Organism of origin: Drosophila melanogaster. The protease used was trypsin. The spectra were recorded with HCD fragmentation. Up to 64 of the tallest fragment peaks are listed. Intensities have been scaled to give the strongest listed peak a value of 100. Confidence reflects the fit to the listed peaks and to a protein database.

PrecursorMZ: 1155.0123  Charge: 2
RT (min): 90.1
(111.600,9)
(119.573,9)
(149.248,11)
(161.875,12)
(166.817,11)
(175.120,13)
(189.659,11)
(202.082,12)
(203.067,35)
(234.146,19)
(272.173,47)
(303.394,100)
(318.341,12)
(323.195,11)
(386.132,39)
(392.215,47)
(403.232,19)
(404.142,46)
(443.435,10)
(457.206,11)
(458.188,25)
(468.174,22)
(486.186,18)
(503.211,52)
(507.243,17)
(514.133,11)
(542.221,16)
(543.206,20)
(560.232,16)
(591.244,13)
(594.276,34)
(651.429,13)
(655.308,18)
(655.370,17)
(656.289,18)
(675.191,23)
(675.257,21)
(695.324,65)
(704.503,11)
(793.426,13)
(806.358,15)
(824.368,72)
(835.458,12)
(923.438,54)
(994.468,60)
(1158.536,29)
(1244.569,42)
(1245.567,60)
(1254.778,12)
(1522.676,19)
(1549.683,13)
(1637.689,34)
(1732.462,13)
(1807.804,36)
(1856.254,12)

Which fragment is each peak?
234.146 → y2 +SK
392.215 → y4 +GT
507.243 → y5 +D
594.276 → y6 +S
695.324 → y7 +T
824.368 → y8 +E
923.438 → y9 +V
994.468 → y10 +A
1244.569 → y12 +SY
203.067 → b2 +SD
404.142 → b4 +SN
503.211 → b5 +V
560.232 → b6 +G
806.358 → y8-18
386.132 → b4-18
486.186 → b5-17
542.221 → b6-18
543.206 → b6-17
655.308 → b7-18
656.289 → b7-17
202.082 → internal-SN
1245.567 → y12 13C

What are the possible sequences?
SDSNVGIDNYSYAVETSDGTSK
Assignment confidence: 0.99

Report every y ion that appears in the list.
y2, y4, y5, y6, y7, y8, y9, y10 and y12.

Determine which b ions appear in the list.
b2, b4, b5 and b6.

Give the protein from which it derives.
RE62456p (Cpr65Ax2, Q8SYH3), residues 25 to 46; the same sequence is also encoded elsewhere (other genes: 1).

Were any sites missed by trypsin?
Zero.